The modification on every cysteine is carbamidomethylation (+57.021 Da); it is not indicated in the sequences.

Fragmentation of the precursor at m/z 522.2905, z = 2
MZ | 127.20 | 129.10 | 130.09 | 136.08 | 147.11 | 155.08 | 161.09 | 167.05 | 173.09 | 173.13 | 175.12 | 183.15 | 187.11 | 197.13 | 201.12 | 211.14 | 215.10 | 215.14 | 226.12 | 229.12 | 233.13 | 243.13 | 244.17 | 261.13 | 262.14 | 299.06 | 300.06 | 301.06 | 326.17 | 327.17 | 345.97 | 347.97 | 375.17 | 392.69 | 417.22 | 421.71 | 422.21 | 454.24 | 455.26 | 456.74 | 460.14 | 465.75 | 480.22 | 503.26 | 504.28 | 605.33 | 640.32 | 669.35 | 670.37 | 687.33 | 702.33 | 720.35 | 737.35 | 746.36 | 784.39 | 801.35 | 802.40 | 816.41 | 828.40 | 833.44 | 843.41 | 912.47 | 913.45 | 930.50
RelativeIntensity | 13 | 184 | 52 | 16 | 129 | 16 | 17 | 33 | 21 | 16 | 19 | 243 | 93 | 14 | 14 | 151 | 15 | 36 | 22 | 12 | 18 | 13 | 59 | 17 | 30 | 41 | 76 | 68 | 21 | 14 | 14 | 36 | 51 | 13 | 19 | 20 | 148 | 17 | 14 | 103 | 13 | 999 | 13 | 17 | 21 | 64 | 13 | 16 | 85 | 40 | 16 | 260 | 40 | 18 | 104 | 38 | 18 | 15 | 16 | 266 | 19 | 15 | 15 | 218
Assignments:
* 147.11 = y1 +K
* 262.14 = y2 +D
* 504.28 = y4 +NK
* 605.33 = y5 +T
* 720.35 = y6 +D
* 833.44 = y7 +L
* 417.22 = y7^2
* 930.50 = y8 +P
* 465.75 = y8^2
* 211.14 = b2 +IP
* 129.10 = y1-H2O
* 130.09 = y1-NH3
* 702.33 = y6-H2O
* 816.41 = y7-NH3
* 912.47 = y8-H2O
* 456.74 = y8-H2O^2
* 183.15 = a2
* 201.12 = int(LD-CO)
* 229.12 = int(LD)
* 326.17 = int(PLD)
Best hit: IPLDTNKDK
Probability: 99%
Modified residues: none; Theoretical neutral mass: 1042.5659 Da; Precursor mass error: +0.5 ppm; Cleavages seen: 7 of 8; Protein match: Ferroptosis suppressor protein 1 (AIFM2, A0A2B4SVL3); Protein's organism: Stylophora pistillata; Stretches of unproven order: N6-K7

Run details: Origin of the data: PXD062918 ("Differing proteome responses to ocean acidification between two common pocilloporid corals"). Taxon: Stylophora pistillata. The protease used was trypsin. Precursors were fragmented using HCD.